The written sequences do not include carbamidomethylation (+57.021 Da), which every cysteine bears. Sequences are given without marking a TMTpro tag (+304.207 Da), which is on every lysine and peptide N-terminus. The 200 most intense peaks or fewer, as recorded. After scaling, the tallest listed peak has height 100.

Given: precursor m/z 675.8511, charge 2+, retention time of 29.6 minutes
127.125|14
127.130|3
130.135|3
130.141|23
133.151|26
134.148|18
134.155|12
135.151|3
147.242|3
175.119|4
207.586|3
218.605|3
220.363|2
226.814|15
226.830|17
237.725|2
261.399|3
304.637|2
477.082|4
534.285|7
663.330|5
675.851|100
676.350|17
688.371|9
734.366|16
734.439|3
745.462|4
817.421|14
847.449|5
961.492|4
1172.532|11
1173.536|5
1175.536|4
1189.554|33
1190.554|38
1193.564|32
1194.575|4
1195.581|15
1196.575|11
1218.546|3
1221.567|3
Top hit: NDEALNSQR [99%]
Mods: only the fixed ones | Monoisotopic mass: 1349.6860 Da | Cleavages seen: 6 of 8 | Observed mass: 1349.688 Da | Residues whose order the peaks leave open: N1-D2, S7-Q8
Ions assigned: 675.851: precursor++ | 133.151: reporter | 130.141: reporter | 134.148: reporter | 676.350: precursor++ 13C | 734.366: b4 | 817.421: y7 | 127.125: reporter | 134.155: reporter | 688.371: y6 | 534.285: b2 | 847.449: b5 | 663.330: b3 | 175.119: y1 | 961.492: b6 | 127.130: reporter | 130.135: reporter | 135.151: reporter

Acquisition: Protein digestion was performed with trypsin. The instrument used was Orbitrap Fusion Lumos.